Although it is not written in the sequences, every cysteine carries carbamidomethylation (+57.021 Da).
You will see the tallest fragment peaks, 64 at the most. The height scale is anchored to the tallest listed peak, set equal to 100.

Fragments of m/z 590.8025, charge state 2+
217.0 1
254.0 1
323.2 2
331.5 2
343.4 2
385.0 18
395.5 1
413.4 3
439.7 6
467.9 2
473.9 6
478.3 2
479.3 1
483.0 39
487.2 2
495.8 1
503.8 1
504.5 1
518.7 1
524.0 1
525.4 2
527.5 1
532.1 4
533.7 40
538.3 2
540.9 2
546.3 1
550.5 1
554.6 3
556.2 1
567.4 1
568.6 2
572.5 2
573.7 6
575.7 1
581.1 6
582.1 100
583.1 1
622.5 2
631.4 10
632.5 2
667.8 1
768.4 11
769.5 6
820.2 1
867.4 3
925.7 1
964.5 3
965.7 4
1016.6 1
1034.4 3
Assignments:
* 343.4 = y(3)
* 631.4 = y(7)
* 768.4 = y(8)
* 385.0 = y(8)^2
* 867.4 = y(9)
* 964.5 = y(10)
* 483.0 = y(10)^2
* 533.7 = y(11)^2
* 413.4 = b(4)
* 1034.4 = b(11)
* 473.9 = y(10)-H2O^2
* 532.1 = b(5)-H2O
* 582.1 = p-H2O^2
* 632.5 = y(7) M+1
* 769.5 = y(8) M+1
Candidates:
1. DTPVHGSSGPVK (99%)
PTMs: none
Backbone bonds with an ion: 7 of 11
Protein's organism: Serendipita vermifera
Neutral mass: 1179.590 Da
Order taken from the database: G6-G9, P10-V11

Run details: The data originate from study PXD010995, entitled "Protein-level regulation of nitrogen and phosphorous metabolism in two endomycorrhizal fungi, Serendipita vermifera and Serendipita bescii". The sample derives from Serendipita vermifera MAFF 305830. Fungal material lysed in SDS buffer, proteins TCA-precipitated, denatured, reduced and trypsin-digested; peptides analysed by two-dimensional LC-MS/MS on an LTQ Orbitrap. Conditions of this sample: method: 2D LC-MS/MS, LTQ Orbitrap. Protein digestion was performed with trypsin. Fragment masses are of low resolution, good to about 0.5 m/z.